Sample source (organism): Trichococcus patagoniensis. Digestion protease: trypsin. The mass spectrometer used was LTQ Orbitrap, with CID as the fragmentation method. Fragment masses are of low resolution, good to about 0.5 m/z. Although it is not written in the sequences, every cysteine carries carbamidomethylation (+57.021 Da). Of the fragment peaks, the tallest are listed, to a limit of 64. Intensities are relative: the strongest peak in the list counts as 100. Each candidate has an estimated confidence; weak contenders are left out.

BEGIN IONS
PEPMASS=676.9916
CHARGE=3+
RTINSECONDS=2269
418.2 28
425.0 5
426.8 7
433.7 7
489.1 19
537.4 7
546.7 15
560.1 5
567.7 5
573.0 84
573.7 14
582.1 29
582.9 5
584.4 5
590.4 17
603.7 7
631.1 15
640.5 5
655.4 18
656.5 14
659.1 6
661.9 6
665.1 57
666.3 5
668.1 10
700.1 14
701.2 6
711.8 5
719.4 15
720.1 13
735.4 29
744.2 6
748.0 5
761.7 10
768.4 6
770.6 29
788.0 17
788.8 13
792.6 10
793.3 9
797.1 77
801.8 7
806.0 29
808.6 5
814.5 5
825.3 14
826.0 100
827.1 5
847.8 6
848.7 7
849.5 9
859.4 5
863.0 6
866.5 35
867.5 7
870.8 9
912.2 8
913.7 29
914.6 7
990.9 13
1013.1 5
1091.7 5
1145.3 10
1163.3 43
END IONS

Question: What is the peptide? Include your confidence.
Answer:
- LAELDSAYQTAFETAENR, 99%

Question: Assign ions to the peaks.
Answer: 418.2 is y3 | 433.7 is y7^2 | 489.1 is y4 | 546.7 is b10^2 | 590.4 is y5 | 665.1 is y11^2 | 719.4 is y6 | 735.4 is y13-H2O^2 | 801.8 is y14^2 | 849.5 is y15-H2O^2 or y7-NH3 | 866.5 is y7 | 867.5 is y7 isotope | 870.8 is b16^2

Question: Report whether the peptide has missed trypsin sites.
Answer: Zero.

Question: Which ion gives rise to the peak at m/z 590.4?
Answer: mz=590.4; ion=y5; description=the last 5 residues (TAENR), charge 1+

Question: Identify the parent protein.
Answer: Zinc transport system substrate-binding protein (C8U37_10356, A0A2T5IPC5), residues 189 to 206.